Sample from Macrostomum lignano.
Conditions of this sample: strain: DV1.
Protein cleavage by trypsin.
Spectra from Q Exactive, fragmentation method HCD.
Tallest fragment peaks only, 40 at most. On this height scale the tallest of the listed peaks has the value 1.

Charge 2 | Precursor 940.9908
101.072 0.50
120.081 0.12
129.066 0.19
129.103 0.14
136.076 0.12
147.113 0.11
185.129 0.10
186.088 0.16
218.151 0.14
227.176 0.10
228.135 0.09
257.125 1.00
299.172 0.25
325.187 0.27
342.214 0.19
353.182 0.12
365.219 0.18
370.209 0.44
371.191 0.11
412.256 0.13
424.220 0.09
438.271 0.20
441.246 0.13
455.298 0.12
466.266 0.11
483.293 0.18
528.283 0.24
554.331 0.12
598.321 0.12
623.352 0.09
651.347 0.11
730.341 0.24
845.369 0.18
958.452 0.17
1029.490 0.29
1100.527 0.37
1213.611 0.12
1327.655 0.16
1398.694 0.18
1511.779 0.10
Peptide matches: {"AGQILANLAALDSDYFAK": "very strong, 99%"}
Chemical formula: C85H133N21O27
Monoisotopic mass: 1879.9680 Da
Error: -0.5 ppm
Intensity explained: 88%
Cleavages seen: 15 of 17
Observed mass: 1879.967 Da
Specificity: one end was not made by the enzyme
Stretches of unproven order: A1-G2, S13-D14
Fragment assignments: {"257.125": "b(3)", "101.072": "a(2)", "370.209": "b(4)", "1100.527": "y(10)", "1029.490": "y(9)", "299.172": "GQI internal", "528.283": "y(4)", "730.341": "y(6)", "342.214": "a(4)", "129.066": "b(2)", "365.219": "y(3)", "1398.694": "y(13)", "845.369": "y(7)", "483.293": "b(5)", "958.452": "y(8)", "186.088": "GQ internal", "1327.655": "y(12)", "218.151": "y(2)", "129.103": "y(1)-18", "412.256": "GQIL internal", "120.081": "immonium F", "136.076": "immonium Y", "1213.611": "y(11)", "353.182": "b(4)-17", "455.298": "a(5)", "554.331": "b(6)", "147.113": "y(1)", "371.191": "AALD internal", "466.266": "b(5)-17", "651.347": "b(7)-17", "1511.779": "y(14)", "185.129": "LA internal", "227.176": "IL internal", "228.135": "NL internal"}